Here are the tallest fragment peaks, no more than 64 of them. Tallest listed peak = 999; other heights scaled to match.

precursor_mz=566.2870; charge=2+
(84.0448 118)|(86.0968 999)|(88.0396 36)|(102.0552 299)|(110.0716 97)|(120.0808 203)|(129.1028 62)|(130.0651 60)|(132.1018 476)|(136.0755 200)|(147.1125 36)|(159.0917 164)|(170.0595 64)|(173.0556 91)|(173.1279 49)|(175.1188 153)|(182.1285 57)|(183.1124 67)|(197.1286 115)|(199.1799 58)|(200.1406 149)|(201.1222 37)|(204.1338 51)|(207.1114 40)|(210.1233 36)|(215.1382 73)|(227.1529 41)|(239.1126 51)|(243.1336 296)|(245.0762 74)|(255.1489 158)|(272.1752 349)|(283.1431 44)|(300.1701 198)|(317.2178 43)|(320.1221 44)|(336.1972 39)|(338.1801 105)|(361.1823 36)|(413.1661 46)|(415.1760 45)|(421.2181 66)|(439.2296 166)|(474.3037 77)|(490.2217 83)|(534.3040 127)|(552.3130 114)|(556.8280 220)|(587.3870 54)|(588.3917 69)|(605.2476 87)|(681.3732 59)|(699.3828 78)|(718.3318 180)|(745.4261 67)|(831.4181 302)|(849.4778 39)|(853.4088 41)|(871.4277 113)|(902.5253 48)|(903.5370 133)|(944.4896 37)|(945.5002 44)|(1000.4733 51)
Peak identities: y1 +L 132.10; b2 +SL 201.12; b3 +H 338.18; b4 +T 439.23; b5 +L 552.31; b6 +F 699.38; b8 +GD 871.43; b9 +E 1000.47; y2-H2O 243.13; b2-H2O 183.11; b4-H2O 421.22; b5-H2O 534.30; b6-H2O 681.37; a2 173.13; GD internal 173.06; TL-H2O internal 197.13; TL internal 215.14; HT internal 239.11; DE internal 245.08; FGD internal 320.12; imm E-H2O 84.04; imm L/I 86.10; imm D 88.04; imm E 102.06; imm H 110.07; imm F 120.08
Call: SLHTLFGDEL
Reliability: 99%
Other possibilities: n/a
Mods: none
Precursor mass error: -1.2 ppm
Matched intensity: 53%
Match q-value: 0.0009
Taxon: Bos taurus
Observed mass: 1130.559 Da

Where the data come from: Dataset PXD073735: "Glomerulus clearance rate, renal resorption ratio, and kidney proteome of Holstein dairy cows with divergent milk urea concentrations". In terms of species, the sample is from Bos taurus. Conditions of this sample: strain: German Holstein; material: kidney cortex and medulla; medium: total mixed ration, 15% crude protein. Proteolysis: trypsin. For these measurements the instrument was Q Exactive HF.